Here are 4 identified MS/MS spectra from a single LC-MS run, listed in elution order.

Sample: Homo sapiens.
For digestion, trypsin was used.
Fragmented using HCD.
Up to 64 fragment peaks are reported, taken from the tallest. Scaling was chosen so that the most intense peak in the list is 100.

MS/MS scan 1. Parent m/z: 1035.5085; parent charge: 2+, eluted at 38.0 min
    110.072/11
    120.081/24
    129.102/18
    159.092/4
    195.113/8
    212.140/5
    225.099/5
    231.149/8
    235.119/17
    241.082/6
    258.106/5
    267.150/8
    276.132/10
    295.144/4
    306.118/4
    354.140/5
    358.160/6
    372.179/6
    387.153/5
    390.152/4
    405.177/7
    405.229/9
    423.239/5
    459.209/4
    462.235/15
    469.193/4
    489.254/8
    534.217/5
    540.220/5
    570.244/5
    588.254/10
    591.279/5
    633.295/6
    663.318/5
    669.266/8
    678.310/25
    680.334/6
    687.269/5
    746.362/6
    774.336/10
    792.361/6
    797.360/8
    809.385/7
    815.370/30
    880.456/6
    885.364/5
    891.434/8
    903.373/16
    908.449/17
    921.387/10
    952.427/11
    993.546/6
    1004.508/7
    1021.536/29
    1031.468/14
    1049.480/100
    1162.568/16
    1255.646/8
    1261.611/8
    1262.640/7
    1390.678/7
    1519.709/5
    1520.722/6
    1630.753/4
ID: KFFQEEVIPHHSEWEK (99%)
Formula: C97H136N24O27
Bonds covered: 11 of 15
From protein: Long-chain specific acyl-CoA dehydrogenase, mitochondrial (ACADL, P28330)
Protein positions: 66-81
Measured neutral mass: 2069.002 Da
Ions assigned:
    110.072/11 = imm H
    120.081/24 = imm F
    129.102/18 = y(1)-H2O
    159.092/4 = imm W
    195.113/8 = ?
    212.140/5 = ?
    225.099/5 = int HS
    231.149/8 = ?
    235.119/17 = int PH
    241.082/6 = ?
    258.106/5 = int QE
    267.150/8 = int FF-CO
    276.132/10 = int FQ
    295.144/4 = int FF
    306.118/4 = ?
    354.140/5 = int HSE
    358.160/6 = int EEV
    372.179/6 = int PHH
    387.153/5 = int QEE
    390.152/4 = ?
    405.177/7 = int FQE
    405.229/9 = b(3)-H2O
    423.239/5 = b(3)
    459.209/4 = int PHHS
    462.235/15 = y(3)
    469.193/4 = ?
    489.254/8 = ?
    534.217/5 = int FQEE
    540.220/5 = int HSEW
    570.244/5 = ?
    588.254/10 = int PHHSE
    591.279/5 = y(4)
    633.295/6 = ?
    663.318/5 = b(5)-NH3
    669.266/8 = ?
    678.310/25 = y(5)
    680.334/6 = b(5)
    687.269/5 = ?
    746.362/6 = ?
    774.336/10 = int PHHSEW
    792.361/6 = b(6)-NH3
    797.360/8 = y(6)-H2O
    809.385/7 = b(6)
    815.370/30 = y(6)
    880.456/6 = a(7)
    885.364/5 = ?
    891.434/8 = b(7)-NH3
    903.373/16 = ?
    908.449/17 = b(7)
    921.387/10 = ?
    952.427/11 = y(7)
    993.546/6 = a(8)
    1004.508/7 = b(8)-NH3
    1021.536/29 = b(8)
    1031.468/14 = y(8)-H2O
    1049.480/100 = y(8)
    1162.568/16 = y(9)
    1255.646/8 = b(10)
    1261.611/8 = ?
    1262.640/7 = ?
    1390.678/7 = y(11)
    1519.709/5 = y(12)
    1520.722/6 = y(12) iso1
    1630.753/4 = y(13)-NH3

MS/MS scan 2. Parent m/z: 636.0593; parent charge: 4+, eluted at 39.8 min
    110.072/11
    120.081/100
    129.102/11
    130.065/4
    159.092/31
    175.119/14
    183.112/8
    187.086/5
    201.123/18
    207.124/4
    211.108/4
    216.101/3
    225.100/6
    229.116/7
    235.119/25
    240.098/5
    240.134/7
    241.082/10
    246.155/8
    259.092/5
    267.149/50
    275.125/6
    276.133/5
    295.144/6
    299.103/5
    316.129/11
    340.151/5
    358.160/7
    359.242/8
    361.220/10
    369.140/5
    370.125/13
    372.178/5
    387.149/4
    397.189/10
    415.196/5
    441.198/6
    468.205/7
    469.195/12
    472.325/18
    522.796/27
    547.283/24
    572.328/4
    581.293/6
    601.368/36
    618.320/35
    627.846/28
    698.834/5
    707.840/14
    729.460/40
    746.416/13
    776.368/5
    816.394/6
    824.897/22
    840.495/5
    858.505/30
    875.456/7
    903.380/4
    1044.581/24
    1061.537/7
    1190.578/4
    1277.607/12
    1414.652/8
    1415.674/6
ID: FFQEEVIPHHSEWEKAGEVSR (99%)
Formula: C115H165N31O35
Bonds covered: 13 of 20
From protein: Long-chain specific acyl-CoA dehydrogenase, mitochondrial (ACADL, P28330)
Protein positions: 67-87
Measured neutral mass: 2540.208 Da
Ions assigned:
    110.072/11 = imm H
    120.081/100 = imm F
    129.102/11 = ?
    130.065/4 = ?
    159.092/31 = imm W
    175.119/14 = y(1)
    183.112/8 = ?
    187.086/5 = ?
    201.123/18 = int EV-CO
    207.124/4 = int PH-CO
    211.108/4 = int EV-H2O
    216.101/3 = ?
    225.100/6 = int HS
    229.116/7 = int EV
    235.119/25 = int PH
    240.098/5 = ?
    240.134/7 = ?
    241.082/10 = int EE-H2O
    246.155/8 = ?
    259.092/5 = int EE
    267.149/50 = a(2)
    275.125/6 = int HH
    276.133/5 = int FQ
    295.144/6 = b(2)
    299.103/5 = ?
    316.129/11 = int EW
    340.151/5 = int EEV-H2O
    358.160/7 = int EEV
    359.242/8 = ?
    361.220/10 = y(3)
    369.140/5 = int QEE-H2O
    370.125/13 = ?
    372.178/5 = int PHH
    387.149/4 = int QEE
    397.189/10 = ?
    415.196/5 = ?
    441.198/6 = ?
    468.205/7 = ?
    469.195/12 = ?
    472.325/18 = ?
    522.796/27 = ?
    547.283/24 = y(5)
    572.328/4 = ?
    581.293/6 = ?
    601.368/36 = ?
    618.320/35 = y(6)
    627.846/28 = ?
    698.834/5 = y(12)-H2O^2
    707.840/14 = y(12)^2
    729.460/40 = ?
    746.416/13 = y(7)
    776.368/5 = y(13)^2
    816.394/6 = ?
    824.897/22 = y(14)^2
    840.495/5 = ?
    858.505/30 = ?
    875.456/7 = y(8)
    903.380/4 = ?
    1044.581/24 = ?
    1061.537/7 = y(9)
    1190.578/4 = y(10)
    1277.607/12 = y(11)
    1414.652/8 = ?
    1415.674/6 = ?

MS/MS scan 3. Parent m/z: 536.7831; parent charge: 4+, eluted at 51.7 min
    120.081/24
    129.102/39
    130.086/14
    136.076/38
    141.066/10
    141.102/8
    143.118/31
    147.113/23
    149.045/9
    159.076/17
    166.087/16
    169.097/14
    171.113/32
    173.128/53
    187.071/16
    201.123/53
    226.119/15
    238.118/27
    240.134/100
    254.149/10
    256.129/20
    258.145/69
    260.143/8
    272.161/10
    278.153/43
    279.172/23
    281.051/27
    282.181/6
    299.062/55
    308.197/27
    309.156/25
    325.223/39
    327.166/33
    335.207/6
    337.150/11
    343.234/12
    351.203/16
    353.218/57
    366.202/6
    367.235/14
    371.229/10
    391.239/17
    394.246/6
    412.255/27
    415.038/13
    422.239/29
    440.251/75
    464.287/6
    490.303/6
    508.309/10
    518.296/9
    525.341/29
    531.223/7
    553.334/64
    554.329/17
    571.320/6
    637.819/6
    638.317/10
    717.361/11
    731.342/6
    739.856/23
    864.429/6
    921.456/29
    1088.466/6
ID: LPASALLGEENKGFYYIMK (99%)
Formula: C100H154N22O28S
Bonds covered: 10 of 18
From protein: Long-chain specific acyl-CoA dehydrogenase, mitochondrial (ACADL, P28330)
Protein positions: 268-286
Measured neutral mass: 2143.103 Da
Ions assigned:
    120.081/24 = imm F
    129.102/39 = y(1)-H2O
    130.086/14 = y(1)-NH3
    136.076/38 = imm Y
    141.066/10 = ?
    141.102/8 = ?
    143.118/31 = ?
    147.113/23 = y(1)
    149.045/9 = ?
    159.076/17 = ?
    166.087/16 = ?
    169.097/14 = ?
    171.113/32 = ?
    173.128/53 = ?
    187.071/16 = ?
    201.123/53 = ?
    226.119/15 = ?
    238.118/27 = int PAS-H2O
    240.134/100 = ?
    254.149/10 = int SAL-H2O
    256.129/20 = int PAS
    258.145/69 = ?
    260.143/8 = y(2)-H2O
    272.161/10 = int SAL
    278.153/43 = y(2)
    279.172/23 = ?
    281.051/27 = ?
    282.181/6 = b(3)
    299.062/55 = ?
    308.197/27 = ?
    309.156/25 = ?
    325.223/39 = ?
    327.166/33 = int PASA
    335.207/6 = ?
    337.150/11 = ?
    343.234/12 = ?
    351.203/16 = b(4)-H2O
    353.218/57 = ?
    366.202/6 = ?
    367.235/14 = ?
    371.229/10 = ?
    391.239/17 = y(3)
    394.246/6 = ?
    412.255/27 = a(5)
    415.038/13 = ?
    422.239/29 = b(5)-H2O
    440.251/75 = b(5)
    464.287/6 = ?
    490.303/6 = ?
    508.309/10 = ?
    518.296/9 = ?
    525.341/29 = a(6)
    531.223/7 = int GFYY
    553.334/64 = b(6)
    554.329/17 = ?
    571.320/6 = ?
    637.819/6 = y(10)-H2O^2
    638.317/10 = ?
    717.361/11 = y(5)
    731.342/6 = y(12)-NH3^2
    739.856/23 = y(12)^2
    864.429/6 = y(6)
    921.456/29 = y(7)
    1088.466/6 = ?

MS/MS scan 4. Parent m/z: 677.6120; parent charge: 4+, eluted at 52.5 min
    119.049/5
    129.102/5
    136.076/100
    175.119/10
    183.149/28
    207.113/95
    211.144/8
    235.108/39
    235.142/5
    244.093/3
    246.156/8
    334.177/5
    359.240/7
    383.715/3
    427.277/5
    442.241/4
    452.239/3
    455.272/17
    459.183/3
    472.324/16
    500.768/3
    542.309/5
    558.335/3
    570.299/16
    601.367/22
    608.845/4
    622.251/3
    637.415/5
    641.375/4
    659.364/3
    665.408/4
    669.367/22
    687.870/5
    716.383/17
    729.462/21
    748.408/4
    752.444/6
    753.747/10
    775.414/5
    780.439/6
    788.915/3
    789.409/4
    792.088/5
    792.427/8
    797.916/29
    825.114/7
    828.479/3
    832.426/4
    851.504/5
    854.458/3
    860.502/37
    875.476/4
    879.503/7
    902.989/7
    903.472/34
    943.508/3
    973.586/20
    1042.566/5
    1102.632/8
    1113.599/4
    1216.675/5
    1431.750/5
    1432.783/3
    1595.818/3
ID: AYVDARVQPIYGGTNEIMKELIAR (99%)
Formula: C120H195N33O36S
Bonds covered: 20 of 23
From protein: Long-chain specific acyl-CoA dehydrogenase, mitochondrial (ACADL, P28330)
Protein positions: 401-424
Measured neutral mass: 2706.419 Da
Ions assigned:
    119.049/5 = ?
    129.102/5 = ?
    136.076/100 = imm Y
    175.119/10 = y(1)
    183.149/28 = int PI-CO
    207.113/95 = a(2)
    211.144/8 = int PI
    235.108/39 = b(2)
    235.142/5 = ?
    244.093/3 = int NE
    246.156/8 = y(2)
    334.177/5 = b(3)
    359.240/7 = y(3)
    383.715/3 = ?
    427.277/5 = ?
    442.241/4 = int VDAR
    452.239/3 = b(8)^2
    455.272/17 = int ARVQ
    459.183/3 = ?
    472.324/16 = y(4)
    500.768/3 = b(9)^2
    542.309/5 = ?
    558.335/3 = ?
    570.299/16 = ?
    601.367/22 = y(5)
    608.845/4 = y(10)^2
    622.251/3 = ?
    637.415/5 = ?
    641.375/4 = ?
    659.364/3 = y(11)^2
    665.408/4 = ?
    669.367/22 = ?
    687.870/5 = y(12)^2
    716.383/17 = y(13)^2
    729.462/21 = y(6)
    748.408/4 = ?
    752.444/6 = ?
    753.747/10 = y(20)^3
    775.414/5 = b(7)
    780.439/6 = ?
    788.915/3 = y(14)-H2O^2
    789.409/4 = y(14)-NH3^2
    792.088/5 = y(21)^3
    792.427/8 = y(21)^3 iso1
    797.916/29 = y(14)^2
    825.114/7 = y(22)^3
    828.479/3 = ?
    832.426/4 = ?
    851.504/5 = ?
    854.458/3 = y(15)^2
    860.502/37 = y(7)
    875.476/4 = a(8)
    879.503/7 = ?
    902.989/7 = y(16)^2
    903.472/34 = b(8)
    943.508/3 = ?
    973.586/20 = y(8)
    1042.566/5 = ?
    1102.632/8 = y(9)
    1113.599/4 = b(10)
    1216.675/5 = y(10)
    1431.750/5 = y(13)
    1432.783/3 = ?
    1595.818/3 = ?